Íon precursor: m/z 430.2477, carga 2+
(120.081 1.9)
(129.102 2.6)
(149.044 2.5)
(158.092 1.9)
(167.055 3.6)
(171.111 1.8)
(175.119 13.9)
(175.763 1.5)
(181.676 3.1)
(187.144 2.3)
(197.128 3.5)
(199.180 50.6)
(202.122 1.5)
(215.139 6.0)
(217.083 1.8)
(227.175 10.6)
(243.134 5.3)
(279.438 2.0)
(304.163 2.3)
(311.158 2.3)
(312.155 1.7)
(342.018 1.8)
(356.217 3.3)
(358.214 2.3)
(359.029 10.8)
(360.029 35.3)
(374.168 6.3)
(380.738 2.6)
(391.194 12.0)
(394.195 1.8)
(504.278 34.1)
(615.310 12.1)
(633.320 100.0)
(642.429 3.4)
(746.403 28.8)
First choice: LLEISER
Match confidence: very high, 99%
Modified residues: none; Elemental formula: C37H66N10O13; Calculated mass: 858.4811 Da; Error: -0.3 ppm; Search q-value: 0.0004; Observed mass: 858.481 Da; Order taken from the database: none
Matched peaks: [(175.119, "y1"), (304.163, "y2"), (391.194, "y3"), (504.278, "y4"), (633.320, "y5"), (746.403, "y6"), (227.175, "b2"), (356.217, "b3"), (158.092, "y1-NH3"), (374.168, "y3-NH3"), (615.310, "y5-H2O"), (199.180, "a2"), (215.139, "LE-CO internal"), (217.083, "SE internal"), (243.134, "LE internal")]

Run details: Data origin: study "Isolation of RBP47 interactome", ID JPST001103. Sample from Arabidopsis thaliana. Conditions of this sample: material: leaf; extract: anti-GFP immunoprecipitate, on-bead tryptic digest. enzyme=trypsin. Note that the instrument was LTQ Orbitrap.